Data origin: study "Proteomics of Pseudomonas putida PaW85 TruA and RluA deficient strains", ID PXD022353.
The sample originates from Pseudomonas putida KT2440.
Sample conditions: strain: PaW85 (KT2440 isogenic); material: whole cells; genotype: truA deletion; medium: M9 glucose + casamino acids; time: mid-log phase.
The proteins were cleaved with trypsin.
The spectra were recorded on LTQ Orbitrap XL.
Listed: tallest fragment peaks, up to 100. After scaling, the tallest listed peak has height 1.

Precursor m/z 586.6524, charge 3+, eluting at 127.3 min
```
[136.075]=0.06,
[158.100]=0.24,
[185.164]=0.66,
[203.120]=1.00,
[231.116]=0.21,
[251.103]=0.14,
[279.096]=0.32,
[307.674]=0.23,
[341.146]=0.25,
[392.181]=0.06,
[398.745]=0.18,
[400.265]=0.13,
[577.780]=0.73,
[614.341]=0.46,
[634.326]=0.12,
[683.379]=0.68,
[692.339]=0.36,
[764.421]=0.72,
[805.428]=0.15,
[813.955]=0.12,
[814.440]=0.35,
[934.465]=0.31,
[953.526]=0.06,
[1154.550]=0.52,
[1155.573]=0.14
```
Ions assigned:
a2: 203.120
b2: 231.116
b5++: 307.674
b5: 614.341
y6: 692.339
y13++: 764.421
y7: 805.428
y14++: 813.955
y8: 934.465
b8: 953.526
Peptide: MVVRQPLELTESVEK
How sure: 90%
Other candidates: none in contention
PTMs: none
Elemental formula: C76H132N20O25S
Theoretical neutral mass: 1756.9393 Da
Precursor mass error: -2.2 ppm
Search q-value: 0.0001
Protein: Small ribosomal subunit protein uS9 (rpsI, Q88N96)
Species: Pseudomonas putida
Neutral mass: 1756.935 Da